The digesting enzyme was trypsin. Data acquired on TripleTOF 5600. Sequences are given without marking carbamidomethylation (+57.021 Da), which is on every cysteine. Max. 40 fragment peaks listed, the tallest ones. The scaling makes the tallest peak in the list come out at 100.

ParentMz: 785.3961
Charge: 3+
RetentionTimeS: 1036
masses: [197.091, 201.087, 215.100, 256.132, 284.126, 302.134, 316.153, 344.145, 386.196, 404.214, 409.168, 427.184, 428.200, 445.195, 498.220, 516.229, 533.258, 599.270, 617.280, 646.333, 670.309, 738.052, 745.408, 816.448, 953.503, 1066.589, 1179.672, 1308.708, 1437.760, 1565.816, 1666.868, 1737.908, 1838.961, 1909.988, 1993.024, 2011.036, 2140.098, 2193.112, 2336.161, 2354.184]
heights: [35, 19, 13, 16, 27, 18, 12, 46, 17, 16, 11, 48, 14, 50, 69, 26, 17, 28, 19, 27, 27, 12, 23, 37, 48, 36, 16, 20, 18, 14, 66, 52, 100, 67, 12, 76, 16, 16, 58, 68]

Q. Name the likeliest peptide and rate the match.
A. [Acetyl]-TAETATATQEELLHAVLEEQK
Match probability: 0.99
Lower-ranked matches: nothing close

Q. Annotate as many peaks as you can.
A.
1838.961,y16
2011.036,y18
498.220,b5-H2O
2354.184,p
1909.988,y17
1666.868,y14
1737.908,y15
445.195,b4
427.184,b4-H2O
953.503,y8
344.145,b3
816.448,y7
1066.589,y9
197.091,b2-H2O
599.270,b6-H2O
646.333,y5
284.126,internal AET-H2O
670.309,b7-H2O
516.229,b5
745.408,y6
1308.708,y11
201.087,internal AE
617.280,b6
1437.760,y12
302.134,internal AET
533.258,y4
2140.098,y19
404.214,y3
1179.672,y10
2193.112,y20-H2O
1565.816,y13
215.100,b2
316.153,a3
1993.024,y18-H2O

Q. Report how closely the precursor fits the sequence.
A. m/z (calc) = 785.3956; error = +0.7 ppm.